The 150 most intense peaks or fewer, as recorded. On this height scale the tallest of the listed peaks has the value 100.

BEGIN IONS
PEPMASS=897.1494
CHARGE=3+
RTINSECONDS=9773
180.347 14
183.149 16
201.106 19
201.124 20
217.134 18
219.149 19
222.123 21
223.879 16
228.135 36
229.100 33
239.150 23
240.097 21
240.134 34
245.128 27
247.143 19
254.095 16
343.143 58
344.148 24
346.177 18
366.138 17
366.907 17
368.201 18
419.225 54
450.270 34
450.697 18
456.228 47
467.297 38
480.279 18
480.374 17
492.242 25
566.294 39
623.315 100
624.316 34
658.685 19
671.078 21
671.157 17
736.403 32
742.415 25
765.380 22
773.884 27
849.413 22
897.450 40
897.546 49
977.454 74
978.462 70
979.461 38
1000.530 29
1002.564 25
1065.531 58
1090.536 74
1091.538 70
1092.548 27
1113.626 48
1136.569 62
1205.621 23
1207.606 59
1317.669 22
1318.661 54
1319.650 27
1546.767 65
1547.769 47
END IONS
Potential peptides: {"KQPLPFTTSLLQQAASNQLGFGSQK": "90%"}
Modifications: none
Molecular formula: C120H193N33O37
Calculated monoisotopic mass: 2688.4235 Da
Error: +1.1 ppm
Intensity explained: 34%
Backbone bonds with an ion: 9 of 24
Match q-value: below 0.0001
Protein's organism: Chlorobaculum tepidum
Order taken from the database: K1-L4, P5-L10, L11-Q13, S16-Q18, G22-K25
Peak annotations: 201.124 -> internal-SL, 217.134 -> internal-PF-CO, 239.150 -> b_2-H2O, 240.134 -> b_2-NH3, 245.128 -> internal-PF, 346.177 -> internal-PFT, 419.225 -> y_4, 450.270 -> b_4-NH3, 467.297 -> b_4, 566.294 -> y_5, 623.315 -> y_6, 624.316 -> y_6 M+1, 736.403 -> y_7, 1065.531 -> y_10, 1113.626 -> b_10, 1136.569 -> y_11, 1207.606 -> y_12
Probably mixed in: VFPMNLIEQEVSTER, 2+, precursor 896.45. Ions: 247.143 -> b_2, 492.242 -> y_4, 977.454 -> y_8, 1090.536 -> y_9, 1317.669 -> y_11

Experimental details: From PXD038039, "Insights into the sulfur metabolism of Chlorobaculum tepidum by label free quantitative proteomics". Taxon: Chlorobaculum tepidum TLS. Protein cleavage by trypsin. Spectra were acquired by HCD fragmentation.